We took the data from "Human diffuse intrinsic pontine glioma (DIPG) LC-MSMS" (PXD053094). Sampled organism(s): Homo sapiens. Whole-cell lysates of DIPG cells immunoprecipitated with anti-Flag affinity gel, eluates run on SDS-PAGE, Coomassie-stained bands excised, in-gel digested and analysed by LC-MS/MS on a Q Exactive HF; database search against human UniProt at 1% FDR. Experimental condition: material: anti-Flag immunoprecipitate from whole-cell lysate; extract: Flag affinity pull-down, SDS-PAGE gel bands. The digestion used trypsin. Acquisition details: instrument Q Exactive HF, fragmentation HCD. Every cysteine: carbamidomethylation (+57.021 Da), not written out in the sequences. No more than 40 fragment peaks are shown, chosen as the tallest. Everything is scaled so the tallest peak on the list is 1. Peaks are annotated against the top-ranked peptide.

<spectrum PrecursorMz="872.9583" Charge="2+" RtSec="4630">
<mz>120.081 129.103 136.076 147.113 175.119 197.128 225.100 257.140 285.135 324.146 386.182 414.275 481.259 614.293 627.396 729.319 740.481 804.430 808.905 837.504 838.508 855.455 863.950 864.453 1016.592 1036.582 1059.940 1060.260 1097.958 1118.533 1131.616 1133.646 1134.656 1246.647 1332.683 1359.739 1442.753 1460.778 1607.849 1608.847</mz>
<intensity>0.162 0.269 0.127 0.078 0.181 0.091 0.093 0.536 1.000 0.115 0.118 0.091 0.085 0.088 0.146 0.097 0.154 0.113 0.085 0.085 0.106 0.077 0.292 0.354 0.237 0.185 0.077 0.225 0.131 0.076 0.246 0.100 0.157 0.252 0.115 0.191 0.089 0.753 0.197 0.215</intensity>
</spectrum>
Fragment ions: 147.11 = y(1) | 414.28 = y(4) | 627.40 = y(6) | 740.48 = y(7) | 1016.59 = y(9) | 1131.62 = y(10) | 1246.65 = y(11) | 1359.74 = y(12) | 1460.78 = y(13) | 1607.85 = y(14) | 804.43 = y(14)^2 | 285.14 = b(2) | 386.18 = b(3) | 614.29 = b(5) | 729.32 = b(6) | 1118.53 = b(9) | 129.10 = y(1)-18 | 1442.75 = y(13)-18 | 481.26 = b(4)-18 | 257.14 = a(2) | 863.95 = parent-18^2 | 864.45 = parent-17^2 | 120.08 = imm(F) | 1608.85 = y(14) iso1
Call: HFTIDDFEIGRPLGK
Probability correct: 0.99
Modifications: none
Calculated mass: 1743.8944 Da
Matched intensity: 75%
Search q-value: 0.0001
Protein match: Aurora kinase B (AURKB, Q96GD4)
Position in protein: 71-85
Species: Homo sapiens
Order taken from the database: F7-E8, G10-R11, P12-G14